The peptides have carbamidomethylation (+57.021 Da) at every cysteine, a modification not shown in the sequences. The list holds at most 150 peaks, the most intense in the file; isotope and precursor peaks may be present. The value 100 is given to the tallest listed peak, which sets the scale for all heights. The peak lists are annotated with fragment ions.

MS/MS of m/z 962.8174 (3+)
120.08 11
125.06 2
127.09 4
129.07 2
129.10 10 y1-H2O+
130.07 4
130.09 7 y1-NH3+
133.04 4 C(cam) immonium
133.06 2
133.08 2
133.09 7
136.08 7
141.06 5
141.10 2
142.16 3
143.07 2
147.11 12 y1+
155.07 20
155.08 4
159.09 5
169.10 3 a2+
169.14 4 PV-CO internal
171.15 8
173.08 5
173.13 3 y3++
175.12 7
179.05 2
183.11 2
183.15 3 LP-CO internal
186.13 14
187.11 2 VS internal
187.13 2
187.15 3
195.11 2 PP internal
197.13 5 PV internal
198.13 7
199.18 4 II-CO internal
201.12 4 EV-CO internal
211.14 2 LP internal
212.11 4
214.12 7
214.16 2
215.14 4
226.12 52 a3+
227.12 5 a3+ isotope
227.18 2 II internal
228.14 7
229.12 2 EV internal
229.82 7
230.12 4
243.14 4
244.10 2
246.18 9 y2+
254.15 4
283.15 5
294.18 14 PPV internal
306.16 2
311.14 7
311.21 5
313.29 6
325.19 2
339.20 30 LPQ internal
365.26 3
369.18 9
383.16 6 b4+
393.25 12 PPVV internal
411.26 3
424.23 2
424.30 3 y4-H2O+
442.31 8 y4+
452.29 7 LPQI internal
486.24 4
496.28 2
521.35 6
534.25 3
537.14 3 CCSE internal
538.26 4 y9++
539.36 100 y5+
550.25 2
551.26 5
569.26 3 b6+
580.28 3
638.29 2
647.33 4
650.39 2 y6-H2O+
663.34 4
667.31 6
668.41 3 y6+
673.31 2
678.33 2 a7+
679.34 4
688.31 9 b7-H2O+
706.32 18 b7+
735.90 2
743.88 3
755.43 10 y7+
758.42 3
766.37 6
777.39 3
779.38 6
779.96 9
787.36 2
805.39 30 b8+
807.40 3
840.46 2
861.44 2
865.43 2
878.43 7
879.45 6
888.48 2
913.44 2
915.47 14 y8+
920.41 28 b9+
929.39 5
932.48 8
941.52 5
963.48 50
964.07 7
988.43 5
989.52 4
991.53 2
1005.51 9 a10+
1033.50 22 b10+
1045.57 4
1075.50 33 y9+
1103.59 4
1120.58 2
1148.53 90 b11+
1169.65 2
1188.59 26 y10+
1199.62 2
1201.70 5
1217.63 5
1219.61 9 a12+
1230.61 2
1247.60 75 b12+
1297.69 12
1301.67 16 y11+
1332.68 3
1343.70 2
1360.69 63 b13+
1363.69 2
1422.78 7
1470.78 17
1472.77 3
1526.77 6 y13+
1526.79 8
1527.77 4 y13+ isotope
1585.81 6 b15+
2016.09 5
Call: VN(-nh3)GEVSHVDIDVLPQIICCSEPPVVK
Assignment confidence: very low
Precursor neutral mass: 2885.430 Da

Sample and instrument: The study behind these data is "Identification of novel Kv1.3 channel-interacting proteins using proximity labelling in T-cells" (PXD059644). Origin (species): Homo sapiens. Experimental condition: strain: Jurkat clone E6-1; material: cells; medium: RPMI-1640 with 10% FBS. Protein digestion was performed with trypsin. Instrument used: Q Exactive. Charge deconvolution was applied to those fragments whose charge was readable.